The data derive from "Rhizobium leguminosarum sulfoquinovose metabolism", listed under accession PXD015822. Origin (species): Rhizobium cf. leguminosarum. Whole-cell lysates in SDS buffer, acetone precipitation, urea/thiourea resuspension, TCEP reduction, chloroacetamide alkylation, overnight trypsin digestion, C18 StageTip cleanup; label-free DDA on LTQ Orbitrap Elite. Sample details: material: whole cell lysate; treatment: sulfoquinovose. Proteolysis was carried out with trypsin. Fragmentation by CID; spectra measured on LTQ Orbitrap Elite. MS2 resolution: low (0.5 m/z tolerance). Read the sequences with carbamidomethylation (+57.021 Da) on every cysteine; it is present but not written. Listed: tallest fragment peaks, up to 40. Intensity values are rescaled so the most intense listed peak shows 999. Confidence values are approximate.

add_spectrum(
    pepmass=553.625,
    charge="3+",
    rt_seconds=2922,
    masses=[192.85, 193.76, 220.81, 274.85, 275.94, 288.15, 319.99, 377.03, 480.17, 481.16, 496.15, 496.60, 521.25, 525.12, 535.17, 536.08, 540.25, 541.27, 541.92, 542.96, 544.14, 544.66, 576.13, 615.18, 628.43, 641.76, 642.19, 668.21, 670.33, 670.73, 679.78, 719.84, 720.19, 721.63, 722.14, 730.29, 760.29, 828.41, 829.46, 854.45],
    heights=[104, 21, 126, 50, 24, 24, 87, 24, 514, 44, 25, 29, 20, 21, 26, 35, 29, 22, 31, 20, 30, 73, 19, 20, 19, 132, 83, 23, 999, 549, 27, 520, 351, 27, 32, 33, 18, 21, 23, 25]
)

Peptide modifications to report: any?
No, there is none to report.

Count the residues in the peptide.
Residue count: 14.

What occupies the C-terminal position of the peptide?
Arginine [R].

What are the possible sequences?
GYVGYQHPLQVEIR (confidence 0.99)

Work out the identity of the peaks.
- y11^2, 670.33
- y12^2, 719.84
- y12^3, 480.17
- y10^2, 641.76
- b2, 220.81
- a2, 192.85
- b3, 319.99
- b5, 540.25
- y7, 854.45
- y8^2, 496.15
- y2, 288.15
- b4, 377.03
- b6, 668.21

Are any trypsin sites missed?
Count: 0.

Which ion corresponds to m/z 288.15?
The annotation at m/z 288.15 is y2, which stands for the last 2 residues (IR), charge 1+.

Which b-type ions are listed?
b2, b3, b4, b5 and b6.